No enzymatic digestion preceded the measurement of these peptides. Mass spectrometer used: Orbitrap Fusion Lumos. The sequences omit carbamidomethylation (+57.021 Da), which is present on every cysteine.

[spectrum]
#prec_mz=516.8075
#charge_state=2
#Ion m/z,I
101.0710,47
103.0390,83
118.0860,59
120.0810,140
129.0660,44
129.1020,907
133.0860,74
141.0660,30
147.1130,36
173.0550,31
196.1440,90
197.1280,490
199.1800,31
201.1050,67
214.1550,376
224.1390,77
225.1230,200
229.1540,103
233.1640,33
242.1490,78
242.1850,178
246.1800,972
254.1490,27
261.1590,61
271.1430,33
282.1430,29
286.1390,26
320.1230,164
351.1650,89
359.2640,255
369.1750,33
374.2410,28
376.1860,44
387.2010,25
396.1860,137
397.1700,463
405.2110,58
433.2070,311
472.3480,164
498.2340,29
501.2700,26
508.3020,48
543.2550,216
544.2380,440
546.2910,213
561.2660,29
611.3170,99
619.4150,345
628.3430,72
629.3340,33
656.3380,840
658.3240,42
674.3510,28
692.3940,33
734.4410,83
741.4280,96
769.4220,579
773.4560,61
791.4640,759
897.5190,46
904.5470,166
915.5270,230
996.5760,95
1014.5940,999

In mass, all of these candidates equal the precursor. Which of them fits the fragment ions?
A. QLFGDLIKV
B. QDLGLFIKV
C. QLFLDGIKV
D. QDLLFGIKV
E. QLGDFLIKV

QLGDFLIKV (E). Number of matched b and y ions: 10 for A, 7 for B, 8 for C, 6 for D and 12 for E.

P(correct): 0.99
Fragment matches: 118.0860 is y1 +V; 246.1800 is y2 +K; 359.2640 is y3 +I; 472.3480 is y4 +L; 619.4150 is y5 +F; 734.4410 is y6 +D; 791.4640 is y7 +G; 904.5470 is y8 +L; 242.1490 is b2 +QL; 561.2660 is b5 +GDF; 674.3510 is b6 +L; 915.5270 is b8 +IK; 229.1540 is y2-NH3; 773.4560 is y7-H2O; 224.1390 is b2-H2O; 225.1230 is b2-NH3; 282.1430 is b3-NH3; 396.1860 is b4-H2O; 397.1700 is b4-NH3; 543.2550 is b5-H2O; 544.2380 is b5-NH3; 656.3380 is b6-H2O; 769.4220 is b7-H2O; 897.5190 is b8-H2O; 101.0710 is a1; 214.1550 is a2; 173.0550 is int(GD); 233.1640 is int(FL-CO); 242.1850 is int(IK); 261.1590 is int(FL); 286.1390 is int(LGD); 320.1230 is int(GDF); 374.2410 is int(FLI); 376.1860 is int(DFL); 433.2070 is int(LGDF); 120.0810 is Imm-F